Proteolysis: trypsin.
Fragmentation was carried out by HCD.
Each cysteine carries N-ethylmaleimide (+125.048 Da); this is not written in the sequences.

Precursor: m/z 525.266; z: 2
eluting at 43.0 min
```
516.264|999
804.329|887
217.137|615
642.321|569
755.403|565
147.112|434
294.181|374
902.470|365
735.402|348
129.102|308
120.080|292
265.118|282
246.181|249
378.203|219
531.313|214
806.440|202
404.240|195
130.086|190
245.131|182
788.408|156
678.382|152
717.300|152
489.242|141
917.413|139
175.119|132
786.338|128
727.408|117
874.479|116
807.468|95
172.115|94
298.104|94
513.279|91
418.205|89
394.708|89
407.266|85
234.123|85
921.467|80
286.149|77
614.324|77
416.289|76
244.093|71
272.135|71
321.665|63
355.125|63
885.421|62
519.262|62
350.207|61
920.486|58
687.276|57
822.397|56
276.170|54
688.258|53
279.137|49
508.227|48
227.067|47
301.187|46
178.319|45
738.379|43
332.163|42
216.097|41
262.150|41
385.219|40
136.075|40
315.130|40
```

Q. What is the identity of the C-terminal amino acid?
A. Lysine, K.

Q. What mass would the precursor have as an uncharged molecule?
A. Take the m/z, subtract 1.00728, multiply what remains by 2, and you get 1048.517 Da.

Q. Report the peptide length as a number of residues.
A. Number of residues: 10.

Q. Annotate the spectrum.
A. [(516.264, "precursor-H2O(2+)"), (147.112, "y1"), (735.402, "y7"), (129.102, "y1-H2O"), (120.080, "immonium F"), (246.181, "y2"), (531.313, "y5"), (806.440, "y8"), (130.086, "y1-NH3"), (678.382, "y6"), (786.338, "b8-H2O"), (298.104, "b3-NH3"), (921.467, "y9"), (416.289, "y4"), (244.093, "b2"), (355.125, "b4-NH3"), (687.276, "b7-H2O"), (688.258, "b7-NH3"), (227.067, "b2-NH3"), (216.097, "a2"), (315.130, "b3")]

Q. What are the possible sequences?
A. QDAGFDAVVK
Posterior probability: 99%
Likely also present: RDIQEIFK, charge 2, m/z 524.79; its peaks: b2 272.135, y2 294.181, b3 385.219, y3 407.266, b4 513.279, b5 642.321, b6 755.403, b7 902.470